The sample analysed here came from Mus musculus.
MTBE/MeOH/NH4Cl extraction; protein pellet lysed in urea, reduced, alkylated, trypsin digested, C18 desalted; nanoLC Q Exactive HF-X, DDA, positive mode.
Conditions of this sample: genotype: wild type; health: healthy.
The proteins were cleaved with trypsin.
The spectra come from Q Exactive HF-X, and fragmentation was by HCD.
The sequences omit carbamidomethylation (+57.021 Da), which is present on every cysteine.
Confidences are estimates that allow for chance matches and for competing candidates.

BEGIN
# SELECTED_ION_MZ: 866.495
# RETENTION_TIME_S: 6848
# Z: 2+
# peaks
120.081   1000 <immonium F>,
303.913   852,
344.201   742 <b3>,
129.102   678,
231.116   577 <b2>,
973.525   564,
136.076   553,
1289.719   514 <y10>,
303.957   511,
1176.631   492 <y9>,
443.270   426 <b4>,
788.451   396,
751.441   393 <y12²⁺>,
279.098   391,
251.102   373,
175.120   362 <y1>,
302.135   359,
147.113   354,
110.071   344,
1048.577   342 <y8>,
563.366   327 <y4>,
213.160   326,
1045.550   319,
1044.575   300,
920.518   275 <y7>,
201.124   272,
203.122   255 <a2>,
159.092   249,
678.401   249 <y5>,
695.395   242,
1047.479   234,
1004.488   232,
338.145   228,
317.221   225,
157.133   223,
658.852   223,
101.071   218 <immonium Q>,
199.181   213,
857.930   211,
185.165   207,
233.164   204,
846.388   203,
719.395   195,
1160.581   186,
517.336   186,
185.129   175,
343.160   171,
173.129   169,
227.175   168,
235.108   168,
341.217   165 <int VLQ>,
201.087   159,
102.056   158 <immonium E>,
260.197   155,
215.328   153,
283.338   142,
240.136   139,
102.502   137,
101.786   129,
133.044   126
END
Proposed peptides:
- MVLVLQQLEDKFLR (near certain)
Modified residues: none
Elemental formula: C79H134N20O21S
Explained intensity: 35%
Bonds covered: 9 of 13
From protein: Glutathione S-transferase theta-2 (Gstt2, Q61133)
Protein positions: 139-152
Precursor neutral mass: 1730.975 Da